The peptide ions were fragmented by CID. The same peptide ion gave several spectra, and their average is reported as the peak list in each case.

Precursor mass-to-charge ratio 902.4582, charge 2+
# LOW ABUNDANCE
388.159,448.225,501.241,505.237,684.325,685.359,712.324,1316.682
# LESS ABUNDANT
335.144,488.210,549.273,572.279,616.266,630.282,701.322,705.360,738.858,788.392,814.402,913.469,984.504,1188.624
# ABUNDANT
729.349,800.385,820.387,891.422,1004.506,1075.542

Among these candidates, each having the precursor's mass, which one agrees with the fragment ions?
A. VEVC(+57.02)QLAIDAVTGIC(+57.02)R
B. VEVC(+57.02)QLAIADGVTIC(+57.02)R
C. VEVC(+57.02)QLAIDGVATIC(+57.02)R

B (VEVC(+57.02)QLAIADGVTIC(+57.02)R). Matched b and y ions: 16 for A, 18 for B and 15 for C.

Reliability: very high, 99%
Fragment ions:
* 335.144 = y2
* 388.159 = internal VC(+57.02)Q
* 448.225 = y3
* 488.210 = b4
* 501.241 = internal VC(+57.02)QL
* 549.273 = y4
* 616.266 = b5
* 705.360 = y6
* 712.324 = b6-NH3
* 729.349 = b6
* 738.858 = y13 2+
* 788.392 = y14 2+
* 800.385 = b7
* 820.387 = y7
* 891.422 = y8
* 913.469 = b8
* 984.504 = b9
* 1004.506 = y9
* 1075.542 = y10
* 1188.624 = y11
* 1316.682 = y12